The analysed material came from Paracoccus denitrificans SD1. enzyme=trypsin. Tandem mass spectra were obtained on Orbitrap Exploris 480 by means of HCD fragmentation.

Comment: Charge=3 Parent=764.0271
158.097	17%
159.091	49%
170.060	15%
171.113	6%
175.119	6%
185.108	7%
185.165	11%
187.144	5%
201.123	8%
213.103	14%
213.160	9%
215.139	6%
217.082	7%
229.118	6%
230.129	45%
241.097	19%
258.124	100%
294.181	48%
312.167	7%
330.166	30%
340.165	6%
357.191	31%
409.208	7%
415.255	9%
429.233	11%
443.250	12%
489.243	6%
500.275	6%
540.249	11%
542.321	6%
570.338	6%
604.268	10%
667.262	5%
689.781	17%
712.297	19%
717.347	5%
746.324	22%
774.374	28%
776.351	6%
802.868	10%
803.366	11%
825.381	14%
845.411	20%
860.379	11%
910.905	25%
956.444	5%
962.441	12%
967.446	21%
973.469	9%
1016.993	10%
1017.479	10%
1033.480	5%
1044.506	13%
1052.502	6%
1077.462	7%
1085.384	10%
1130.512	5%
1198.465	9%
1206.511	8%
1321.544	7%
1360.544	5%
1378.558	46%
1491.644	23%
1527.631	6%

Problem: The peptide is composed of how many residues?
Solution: Length: 20 residues.

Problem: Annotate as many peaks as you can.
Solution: y2 +FK at 294.181, y3 +D at 409.208, y4 +M at 540.249, y6 +GD at 712.297, y7 +L at 825.381, y8 +H at 962.441, y9 +D at 1077.462, y10 +E at 1206.511, y11 +D at 1321.544, y12 +G at 1378.558, y12++ at 689.781, y13 +L at 1491.644, y13++ at 746.324, y14++ +I at 802.868, y15++ +D at 860.379, y16++ +T at 910.905, y17++ +L at 967.446, y19++ +AV at 1052.502, b2 +WA at 258.124, b3 +V at 357.191, y12-H2O at 1360.544, a2 at 230.129, int AV at 171.113, int VL-CO at 185.165, int LT-CO at 187.144, int DI-CO at 201.123, int VL at 213.160, int LT at 215.139, int TD at 217.082, int DI at 229.118, int LTD at 330.166, int VLTD at 429.233, int LTDI at 443.250, imm(W) at 159.091, y14++ isotope at 803.366

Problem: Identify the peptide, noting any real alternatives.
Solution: {"WAVLTDILGDEDHLGDMDFK": 0.99}

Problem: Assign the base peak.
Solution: m/z 258.124 is b2: the first 2 residues (WA), charge 1+.

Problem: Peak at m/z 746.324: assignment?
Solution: The m/z 746.324 peak is y13++, meaning the last 13 residues (LGDEDHLGDMDFK), charge 2+.